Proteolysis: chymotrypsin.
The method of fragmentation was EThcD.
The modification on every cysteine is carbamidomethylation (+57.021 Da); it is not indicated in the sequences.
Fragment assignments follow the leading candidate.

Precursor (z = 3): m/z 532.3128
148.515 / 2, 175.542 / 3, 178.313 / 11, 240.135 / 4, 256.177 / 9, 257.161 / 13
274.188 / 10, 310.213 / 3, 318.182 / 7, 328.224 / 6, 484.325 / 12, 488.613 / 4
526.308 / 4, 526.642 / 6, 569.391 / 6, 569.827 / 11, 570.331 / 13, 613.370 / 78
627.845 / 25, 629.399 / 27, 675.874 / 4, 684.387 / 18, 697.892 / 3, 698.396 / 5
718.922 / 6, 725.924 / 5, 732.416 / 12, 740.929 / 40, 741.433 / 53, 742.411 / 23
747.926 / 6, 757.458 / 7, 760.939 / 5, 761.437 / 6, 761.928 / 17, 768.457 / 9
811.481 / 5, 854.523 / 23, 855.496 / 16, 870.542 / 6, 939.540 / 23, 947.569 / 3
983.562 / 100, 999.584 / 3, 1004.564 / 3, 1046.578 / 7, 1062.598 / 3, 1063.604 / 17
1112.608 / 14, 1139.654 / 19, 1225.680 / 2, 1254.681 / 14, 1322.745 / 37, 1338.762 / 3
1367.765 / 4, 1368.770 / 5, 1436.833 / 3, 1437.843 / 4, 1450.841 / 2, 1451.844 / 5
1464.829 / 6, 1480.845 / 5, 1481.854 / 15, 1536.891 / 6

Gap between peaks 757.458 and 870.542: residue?
The spacing of 113.084 matches leucine or isoleucine (L/I), whose residue mass is 113.084.

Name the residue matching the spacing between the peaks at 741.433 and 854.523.
That is a gap of 113.090, so it matches leucine or isoleucine (L/I) (residue mass 113.084).

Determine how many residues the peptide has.
13 residues.

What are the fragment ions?
629.40 y5; 757.46 y6 +Q; 870.54 y7 +I; 999.58 y8 +E; 1225.68 y10 +PE; 1338.76 y11 +L; 741.43 z6; 854.52 z7 +I; 1112.61 z9 +EE; 1322.75 z11 +LP; 1450.84 z12 +K; 725.92 z12^2; 257.16 b2 +QK; 675.87 b11^2; 732.42 b12^2 +L; 274.19 c2 +QK; 484.33 c4 +LP; 613.37 c5 +E; 742.41 c6 +E; 855.50 c7 +I; 983.56 c8 +Q; 1139.65 c9 +R; 570.33 c9^2; 1254.68 c10 +D; 627.85 c10^2; 1367.77 c11 +I; 684.39 c11^2; 1480.85 c12 +L; 740.93 c12^2; 1451.84 z12+H; 240.14 b2-NH3; 526.31 precursor-H2O^3; 526.64 precursor-H2O^3 13C; 1368.77 c11 13C

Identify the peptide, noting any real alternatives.
QKLPEEIQRDILL, 99%